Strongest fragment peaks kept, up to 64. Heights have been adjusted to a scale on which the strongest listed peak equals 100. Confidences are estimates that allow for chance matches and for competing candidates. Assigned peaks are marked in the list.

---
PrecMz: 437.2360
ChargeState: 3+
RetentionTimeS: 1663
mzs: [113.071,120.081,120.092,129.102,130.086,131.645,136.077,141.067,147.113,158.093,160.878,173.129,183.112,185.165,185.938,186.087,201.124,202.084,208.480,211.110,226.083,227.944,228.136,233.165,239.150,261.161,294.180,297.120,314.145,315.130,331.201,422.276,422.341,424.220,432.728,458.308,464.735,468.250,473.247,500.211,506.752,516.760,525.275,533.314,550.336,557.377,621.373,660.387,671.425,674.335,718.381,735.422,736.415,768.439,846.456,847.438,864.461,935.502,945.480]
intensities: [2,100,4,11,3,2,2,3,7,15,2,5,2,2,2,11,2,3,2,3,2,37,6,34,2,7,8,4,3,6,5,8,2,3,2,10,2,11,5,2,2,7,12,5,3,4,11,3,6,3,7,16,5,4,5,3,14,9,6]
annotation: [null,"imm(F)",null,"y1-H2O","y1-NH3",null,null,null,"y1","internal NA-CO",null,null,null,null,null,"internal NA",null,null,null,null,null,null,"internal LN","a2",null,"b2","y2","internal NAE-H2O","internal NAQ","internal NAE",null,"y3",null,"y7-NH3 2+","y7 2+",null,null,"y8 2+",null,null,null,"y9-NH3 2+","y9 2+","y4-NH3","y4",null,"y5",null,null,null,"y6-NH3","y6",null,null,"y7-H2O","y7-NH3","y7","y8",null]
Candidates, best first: {"FLNAENAQKFK": "very strong, 99%"}
PTMs: none | Chemical formula: C60H92N16O17 | Calculated mass: 1308.6826 Da | Precursor error: +2.7 ppm | Matched intensity: 70% | Backbone bonds with an ion: 9 of 10 | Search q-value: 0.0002

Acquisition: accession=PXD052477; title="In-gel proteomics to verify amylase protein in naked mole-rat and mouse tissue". Species listed for the study: Mus musculus and Heterocephalus glaber. Experimental condition: extract: in-gel tryptic digest. Proteins were digested with trypsin. The spectra come from Orbitrap Exploris 480, and fragmentation was by HCD.